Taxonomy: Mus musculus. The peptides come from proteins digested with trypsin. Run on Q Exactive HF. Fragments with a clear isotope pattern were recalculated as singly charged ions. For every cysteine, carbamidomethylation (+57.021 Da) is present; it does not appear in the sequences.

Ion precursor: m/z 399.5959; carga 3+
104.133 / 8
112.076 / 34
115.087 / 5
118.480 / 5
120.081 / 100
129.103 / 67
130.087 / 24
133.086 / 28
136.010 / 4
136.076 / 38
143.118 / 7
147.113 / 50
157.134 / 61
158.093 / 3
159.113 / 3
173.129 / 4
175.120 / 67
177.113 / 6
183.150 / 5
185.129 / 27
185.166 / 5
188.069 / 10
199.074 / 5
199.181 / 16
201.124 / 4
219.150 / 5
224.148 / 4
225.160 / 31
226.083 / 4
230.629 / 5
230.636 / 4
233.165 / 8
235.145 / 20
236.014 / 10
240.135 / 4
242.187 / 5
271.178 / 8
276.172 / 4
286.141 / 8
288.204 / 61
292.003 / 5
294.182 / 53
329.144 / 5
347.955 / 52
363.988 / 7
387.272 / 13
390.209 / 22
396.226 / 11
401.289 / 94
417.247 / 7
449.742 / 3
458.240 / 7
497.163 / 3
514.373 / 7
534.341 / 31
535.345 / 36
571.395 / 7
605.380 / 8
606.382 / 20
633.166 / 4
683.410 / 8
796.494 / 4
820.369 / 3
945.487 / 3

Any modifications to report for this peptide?
No, there is none to report.

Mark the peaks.
y1 +R 175.120
y2 +L 288.204
y3 +I 401.289
y4 +I 514.373
y5 +G 571.395
b7 683.410
b8 +I 796.494
y1-NH3 158.093
y2-NH3 271.178

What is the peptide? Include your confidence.
KALLAEGIILR
Reliability: 0.95

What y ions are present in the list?
y1, y2, y3, y4 and y5.